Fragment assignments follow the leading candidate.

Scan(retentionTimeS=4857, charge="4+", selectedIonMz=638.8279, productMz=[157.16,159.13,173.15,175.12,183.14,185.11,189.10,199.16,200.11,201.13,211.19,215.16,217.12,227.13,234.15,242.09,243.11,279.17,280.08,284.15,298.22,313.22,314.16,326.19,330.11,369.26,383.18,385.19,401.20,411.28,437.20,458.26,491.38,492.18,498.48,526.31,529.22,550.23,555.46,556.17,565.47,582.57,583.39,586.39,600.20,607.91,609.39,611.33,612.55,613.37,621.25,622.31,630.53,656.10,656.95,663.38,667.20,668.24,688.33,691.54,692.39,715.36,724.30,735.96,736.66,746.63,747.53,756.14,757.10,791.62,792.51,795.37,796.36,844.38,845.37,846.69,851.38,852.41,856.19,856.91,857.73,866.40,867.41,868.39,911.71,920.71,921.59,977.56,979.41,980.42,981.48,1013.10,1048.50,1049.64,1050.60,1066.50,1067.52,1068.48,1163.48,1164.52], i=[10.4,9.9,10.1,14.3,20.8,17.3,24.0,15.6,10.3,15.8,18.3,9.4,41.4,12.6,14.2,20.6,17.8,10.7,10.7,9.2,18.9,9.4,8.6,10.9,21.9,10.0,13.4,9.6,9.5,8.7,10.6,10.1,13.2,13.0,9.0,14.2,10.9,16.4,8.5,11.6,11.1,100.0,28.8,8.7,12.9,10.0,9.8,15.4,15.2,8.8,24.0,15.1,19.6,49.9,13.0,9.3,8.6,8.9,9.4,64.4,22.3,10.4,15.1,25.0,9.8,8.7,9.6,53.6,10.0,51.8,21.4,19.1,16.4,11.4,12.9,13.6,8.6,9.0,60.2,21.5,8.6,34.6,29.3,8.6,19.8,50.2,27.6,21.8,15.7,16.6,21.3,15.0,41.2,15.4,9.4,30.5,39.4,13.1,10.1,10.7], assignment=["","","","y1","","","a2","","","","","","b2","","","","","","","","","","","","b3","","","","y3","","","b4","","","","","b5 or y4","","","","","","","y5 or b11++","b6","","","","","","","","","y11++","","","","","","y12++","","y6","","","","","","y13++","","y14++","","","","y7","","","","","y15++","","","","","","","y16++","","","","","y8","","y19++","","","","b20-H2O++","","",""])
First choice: SELQAALEEAEASLEHEEGKILR, near certain, 99%
Formula: C108H178N30O41; Precursor mass error: +2.3 ppm; Backbone bonds with an ion: 15 of 22

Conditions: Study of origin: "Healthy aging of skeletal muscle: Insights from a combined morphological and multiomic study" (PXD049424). Sample: Homo sapiens. Proteolysis: trypsin. Acquisition details: instrument Orbitrap Fusion Lumos, fragmentation HCD. Fragment masses are of low resolution, good to about 0.5 m/z.